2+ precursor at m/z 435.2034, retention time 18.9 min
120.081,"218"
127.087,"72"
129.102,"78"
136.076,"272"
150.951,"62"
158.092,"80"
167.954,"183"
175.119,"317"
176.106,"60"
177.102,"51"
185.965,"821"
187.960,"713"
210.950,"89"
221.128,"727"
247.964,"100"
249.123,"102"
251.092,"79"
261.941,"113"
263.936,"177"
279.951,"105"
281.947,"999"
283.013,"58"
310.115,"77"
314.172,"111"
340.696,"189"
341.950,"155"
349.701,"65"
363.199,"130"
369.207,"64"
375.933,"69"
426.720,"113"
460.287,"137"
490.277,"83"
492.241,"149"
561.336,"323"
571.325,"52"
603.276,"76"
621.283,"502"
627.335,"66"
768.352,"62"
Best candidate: TFEETSR
Estimated probability: 0.98
Elemental formula: C36H56N10O15
Calculated monoisotopic mass: 868.3927 Da
Error: -0.5 ppm
Protein: Outer dynein arm heavy chain beta (PTSG_09910, F2UNH5)
Assignments: 221.128 = a2; 621.283 = y5; 175.119 = y1; 120.081 = imm. F; 492.241 = y4; 363.199 = y3; 249.123 = b2; 158.092 = y1-NH3; 603.276 = y5-H2O; 768.352 = y6

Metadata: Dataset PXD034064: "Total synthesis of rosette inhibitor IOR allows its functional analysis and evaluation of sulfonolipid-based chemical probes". Proteolytic enzyme: trypsin.